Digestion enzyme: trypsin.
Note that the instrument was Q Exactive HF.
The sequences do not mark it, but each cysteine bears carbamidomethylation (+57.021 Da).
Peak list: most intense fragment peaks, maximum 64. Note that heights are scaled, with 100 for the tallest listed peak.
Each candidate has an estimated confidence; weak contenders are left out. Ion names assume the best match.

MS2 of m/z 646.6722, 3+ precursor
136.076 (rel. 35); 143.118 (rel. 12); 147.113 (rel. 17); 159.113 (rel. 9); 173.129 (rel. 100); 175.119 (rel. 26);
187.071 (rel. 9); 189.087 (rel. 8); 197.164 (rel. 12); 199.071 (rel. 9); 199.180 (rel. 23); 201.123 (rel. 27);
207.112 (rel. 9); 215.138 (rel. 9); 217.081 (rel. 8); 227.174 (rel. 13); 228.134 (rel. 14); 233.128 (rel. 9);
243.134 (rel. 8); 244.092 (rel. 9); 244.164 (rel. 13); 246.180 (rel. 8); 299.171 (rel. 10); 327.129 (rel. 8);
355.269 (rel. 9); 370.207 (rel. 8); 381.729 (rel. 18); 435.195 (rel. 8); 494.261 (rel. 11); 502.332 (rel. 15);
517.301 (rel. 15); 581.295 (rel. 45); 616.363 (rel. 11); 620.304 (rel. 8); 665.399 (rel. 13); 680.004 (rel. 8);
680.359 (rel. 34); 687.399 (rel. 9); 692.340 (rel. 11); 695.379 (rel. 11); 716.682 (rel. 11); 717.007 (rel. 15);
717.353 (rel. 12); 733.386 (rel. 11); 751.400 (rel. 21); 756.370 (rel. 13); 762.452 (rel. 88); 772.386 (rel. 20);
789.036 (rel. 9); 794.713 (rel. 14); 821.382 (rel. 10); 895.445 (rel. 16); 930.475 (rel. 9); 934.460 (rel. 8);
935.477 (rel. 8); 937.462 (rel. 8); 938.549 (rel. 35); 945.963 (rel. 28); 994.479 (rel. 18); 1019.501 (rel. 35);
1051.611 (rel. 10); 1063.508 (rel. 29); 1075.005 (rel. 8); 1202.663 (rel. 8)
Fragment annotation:
y1	147.113
y2	246.180
y4	494.261
y5	581.295
y6	680.359
y7	751.400
y9	937.462
y10	994.479
b3	228.134
b4	299.171
b5	370.207
y6-CH4SO	616.363
y7-CH4SO	687.399
y7-H2O	733.386
internal GGE	244.092
imm(Y)	136.076
Candidate sequences:
#1 AGVAALGLGYAGGEAVSTM(+15.99)VK 99%
Molecular formula: C84H140N22O28S
Theoretical neutral mass: 1936.9928 Da
Mass error: +1.0 ppm
Share of listed intensity explained: 25%
Bond coverage: 11 of 20
Neutral mass: 1936.995 Da
Stretches of unproven order: A1-V3, L6-A11, G13-E14, T18-M19